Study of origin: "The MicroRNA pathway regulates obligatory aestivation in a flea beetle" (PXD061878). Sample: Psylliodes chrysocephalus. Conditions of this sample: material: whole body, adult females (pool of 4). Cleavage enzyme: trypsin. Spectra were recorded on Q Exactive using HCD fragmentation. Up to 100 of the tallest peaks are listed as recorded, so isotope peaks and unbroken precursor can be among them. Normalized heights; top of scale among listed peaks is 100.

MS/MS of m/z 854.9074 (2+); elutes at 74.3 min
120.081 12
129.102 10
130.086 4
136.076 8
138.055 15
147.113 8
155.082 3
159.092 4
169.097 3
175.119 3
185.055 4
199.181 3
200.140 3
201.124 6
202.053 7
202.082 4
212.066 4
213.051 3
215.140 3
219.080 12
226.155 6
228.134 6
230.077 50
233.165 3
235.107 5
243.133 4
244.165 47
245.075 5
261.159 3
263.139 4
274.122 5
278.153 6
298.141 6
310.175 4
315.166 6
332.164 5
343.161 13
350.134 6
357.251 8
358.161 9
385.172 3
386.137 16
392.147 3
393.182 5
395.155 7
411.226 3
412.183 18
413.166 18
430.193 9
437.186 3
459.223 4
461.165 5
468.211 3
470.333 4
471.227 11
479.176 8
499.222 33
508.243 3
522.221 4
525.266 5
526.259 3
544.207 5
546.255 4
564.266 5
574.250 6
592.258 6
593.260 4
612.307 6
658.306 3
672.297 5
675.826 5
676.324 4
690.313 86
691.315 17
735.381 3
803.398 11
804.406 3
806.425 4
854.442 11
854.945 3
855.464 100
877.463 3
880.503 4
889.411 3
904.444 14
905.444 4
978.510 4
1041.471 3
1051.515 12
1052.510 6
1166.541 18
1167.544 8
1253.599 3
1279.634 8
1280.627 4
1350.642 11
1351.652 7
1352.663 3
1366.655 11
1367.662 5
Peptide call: DNLSLDFTIPAEDMK
Reliability: 0.99
Modified residues: none
Molecular formula: C74H117N17O27S
Monoisotopic mass: 1707.8026 Da
Explained intensity: 48%
Bond coverage: 12 of 14
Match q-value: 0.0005
Source protein: NADP-dependent oxidoreductase domain-containing protein (PSYICH_LOCUS9235, A0A9P0GFQ7)
Location: 287-301
Residues the ladder does not order: D1-N2, P10-A11
Matched peaks:
147.113 y1
278.153 y2
393.182 y3
522.221 y4
690.313 y6
803.398 y7
904.444 y8
1051.515 y9
526.259 y9++
1166.541 y10
1279.634 y11
1366.655 y12
230.077 b2
343.161 b3
430.193 b4
658.306 b6
129.102 y1-H2O
130.086 y1-NH3
672.297 y6-H2O
212.066 b2-H2O
213.051 b2-NH3
412.183 b4-H2O
413.166 b4-NH3
525.266 b5-H2O
202.082 a2
315.166 a3
169.097 internal PA
200.140 internal NL-CO
201.124 internal LS
215.140 internal TI
228.134 internal NL
245.075 internal ED
298.141 internal PAE
411.226 internal IPAE
544.207 internal PAEDM
120.081 immonium F
691.315 y6 iso1
804.406 y7 iso1
905.444 y8 iso1
1052.510 y9 iso1
1167.544 y10 iso1
1280.627 y11 iso1
1367.662 y12 iso1